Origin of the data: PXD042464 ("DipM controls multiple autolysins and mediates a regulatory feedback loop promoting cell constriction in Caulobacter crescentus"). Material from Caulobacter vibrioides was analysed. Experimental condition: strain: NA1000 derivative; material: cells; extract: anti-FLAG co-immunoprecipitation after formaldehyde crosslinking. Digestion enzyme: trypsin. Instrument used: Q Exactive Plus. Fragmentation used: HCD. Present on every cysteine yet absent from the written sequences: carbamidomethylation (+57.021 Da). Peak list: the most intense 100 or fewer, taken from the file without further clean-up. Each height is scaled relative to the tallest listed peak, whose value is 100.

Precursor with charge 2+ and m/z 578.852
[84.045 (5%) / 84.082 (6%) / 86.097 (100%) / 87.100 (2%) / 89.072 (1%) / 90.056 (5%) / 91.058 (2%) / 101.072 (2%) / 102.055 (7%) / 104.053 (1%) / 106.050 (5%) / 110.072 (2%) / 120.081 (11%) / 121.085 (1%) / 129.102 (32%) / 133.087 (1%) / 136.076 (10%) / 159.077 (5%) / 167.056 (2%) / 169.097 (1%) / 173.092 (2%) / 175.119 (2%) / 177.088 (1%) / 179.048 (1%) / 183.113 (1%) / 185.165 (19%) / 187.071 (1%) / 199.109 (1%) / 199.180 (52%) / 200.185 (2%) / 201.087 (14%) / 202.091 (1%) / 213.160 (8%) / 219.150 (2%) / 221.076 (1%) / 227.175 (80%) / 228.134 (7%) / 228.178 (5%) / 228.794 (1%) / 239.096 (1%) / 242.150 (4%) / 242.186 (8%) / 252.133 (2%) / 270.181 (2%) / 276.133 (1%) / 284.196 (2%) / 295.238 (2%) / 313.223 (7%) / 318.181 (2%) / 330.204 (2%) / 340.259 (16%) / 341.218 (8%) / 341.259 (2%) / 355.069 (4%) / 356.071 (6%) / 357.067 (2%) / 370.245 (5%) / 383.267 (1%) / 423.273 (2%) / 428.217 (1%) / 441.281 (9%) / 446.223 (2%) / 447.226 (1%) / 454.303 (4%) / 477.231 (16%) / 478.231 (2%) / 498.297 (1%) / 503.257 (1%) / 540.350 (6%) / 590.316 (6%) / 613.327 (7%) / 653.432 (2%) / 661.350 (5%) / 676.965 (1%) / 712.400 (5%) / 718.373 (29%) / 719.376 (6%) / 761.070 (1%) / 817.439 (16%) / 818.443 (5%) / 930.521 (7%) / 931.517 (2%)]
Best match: LLIVGALKAGDS - secure, 99%
Mods: none
Molecular formula: C52H93N13O16
Backbone bonds with an ion: 8 of 11
Organism: Caulobacter vibrioides
Peptide ends: one end was not made by the enzyme
Order not shown by the fragments: K8-G10
Ion assignments: 106.050 y1 | 221.076 y2 | 477.231 y5 | 590.316 y6 | 661.350 y7 | 718.373 y8 | 817.439 y9 | 930.521 y10 | 227.175 b2 | 340.259 b3 | 199.180 a2 | 185.165 internal-IV-CO | 213.160 internal-IV | 228.134 internal-VGA | 242.150 internal-GAL | 242.186 internal-LK | 270.181 internal-IVG | 313.223 internal-ALK | 341.218 internal-IVGA | 370.245 internal-GALK | 383.267 internal-LIVG | 84.082 imm K-NH3 | 86.097 imm L/I | 87.100 imm L/I 13C | 200.185 a2 13C | 228.178 b2 13C | 341.259 b3 13C | 478.231 y5 13C | 719.376 y8 13C | 818.443 y9 13C | 931.517 y10 13C